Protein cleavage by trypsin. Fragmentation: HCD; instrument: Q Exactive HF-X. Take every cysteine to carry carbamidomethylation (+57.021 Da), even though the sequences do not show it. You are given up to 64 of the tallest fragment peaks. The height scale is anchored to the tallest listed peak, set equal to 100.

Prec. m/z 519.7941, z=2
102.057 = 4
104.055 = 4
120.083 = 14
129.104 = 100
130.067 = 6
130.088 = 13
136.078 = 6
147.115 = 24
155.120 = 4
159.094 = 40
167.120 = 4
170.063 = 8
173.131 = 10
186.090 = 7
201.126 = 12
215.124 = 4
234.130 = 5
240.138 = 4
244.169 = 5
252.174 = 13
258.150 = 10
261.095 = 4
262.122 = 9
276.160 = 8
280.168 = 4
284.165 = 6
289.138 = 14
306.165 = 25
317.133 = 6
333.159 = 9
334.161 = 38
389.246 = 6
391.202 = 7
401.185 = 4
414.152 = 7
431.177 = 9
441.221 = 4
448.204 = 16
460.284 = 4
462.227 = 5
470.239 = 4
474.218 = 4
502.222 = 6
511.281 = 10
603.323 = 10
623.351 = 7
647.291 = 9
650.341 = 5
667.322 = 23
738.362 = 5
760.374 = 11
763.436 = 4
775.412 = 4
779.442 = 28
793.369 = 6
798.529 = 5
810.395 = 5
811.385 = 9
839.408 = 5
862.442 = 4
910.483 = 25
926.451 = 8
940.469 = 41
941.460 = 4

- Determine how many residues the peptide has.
  Residue count: 9.

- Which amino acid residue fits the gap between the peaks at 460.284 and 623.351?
  A difference of 163.067 is observed; it matches tyrosine (Y), residue mass 163.063.

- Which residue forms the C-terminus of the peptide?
  Lysine, written K.

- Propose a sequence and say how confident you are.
  KMGVYALEK (firm)

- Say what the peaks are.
    147.115 y_1 +K
  276.160 y_2 +E
  389.246 y_3 +L
  460.284 y_4 +A
  623.351 y_5 +Y
  779.442 y_7 +GV
  910.483 y_8 +M
  650.341 b_6
  763.436 b_7 +L
  129.104 y_1-18
  130.088 y_1-17
  258.150 y_2-18
  511.281 parent-17^2
  102.057 imm. E
  104.055 imm. M
  136.078 imm. Y

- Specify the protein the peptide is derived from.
  Glycosyltransferase family 4 protein (CNY62_02900, A0A1D2KXV3, Brochothrix thermosphacta), residues 353 to 361.

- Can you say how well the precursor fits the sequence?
  The theoretical value, m/z 519.7863, yields a relative error of +15.1 ppm.

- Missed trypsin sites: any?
  Cleavage did not occur after K1; the total is 1.

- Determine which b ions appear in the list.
  b6 and b7.